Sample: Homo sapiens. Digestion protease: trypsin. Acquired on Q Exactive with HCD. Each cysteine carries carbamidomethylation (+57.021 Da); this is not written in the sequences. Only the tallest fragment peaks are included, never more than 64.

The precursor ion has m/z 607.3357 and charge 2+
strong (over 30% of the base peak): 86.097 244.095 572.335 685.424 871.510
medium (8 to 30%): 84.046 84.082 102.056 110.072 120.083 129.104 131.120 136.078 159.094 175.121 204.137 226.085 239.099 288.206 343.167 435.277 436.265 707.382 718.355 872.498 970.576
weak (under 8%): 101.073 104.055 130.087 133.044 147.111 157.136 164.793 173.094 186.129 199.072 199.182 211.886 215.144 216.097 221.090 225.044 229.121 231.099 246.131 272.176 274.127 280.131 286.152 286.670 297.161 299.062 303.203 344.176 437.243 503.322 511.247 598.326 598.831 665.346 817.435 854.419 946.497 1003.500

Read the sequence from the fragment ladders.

The precursor is at m/z 607.3357, its charge is 2+, and its neutral mass is 1212.657 Da.

y ions: C-terminus first, starting mass water plus a proton (19.018):
y1 175.121: +156.103 = R
y2 288.206: +113.085 = L/I
y3 435.277: +147.071 = F
y4 572.335: +137.058 = H
y5 685.424: +113.089 = L/I
y6 871.510: +186.086 = W
y7 970.576: +99.066 = V
From the last y ion to the intact peptide (MH+): 243.09 = a gap that fits D + Q, or E + N, or G + W (order open)

b-ion ladder, read starting at the N-terminus, from a single proton (1.007):
b2 244.095: +243.088 = a gap that fits D + Q, or E + N, or G + W (order open)
b3 343.167: +99.072 = V

Reading, N- to C-terminus: (243.088 Da)VWLHFLR (unresolved stretches are given as masses). Mass does not tell L from I, so L stands for either.

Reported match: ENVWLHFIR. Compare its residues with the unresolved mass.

- EN: calculated 243.086, observed 243.088
Calculated mass 1212.640 Da; observed 1212.657 Da.

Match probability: 0.99
Fragment matches:
ion	m/z
y1	175.121
y2	288.206
y3	435.277
y4	572.335
y4^2+	286.670
y5	685.424
y6	871.510
y7	970.576
b2	244.095
b3	343.167
b2-H2O	226.085
a1	102.056
a2	216.097
parent-H2O^2+	598.326
parent-NH3^2+	598.831
imm E-H2O	84.046
imm L/I	86.097
imm H	110.072
imm F	120.083
imm W	159.094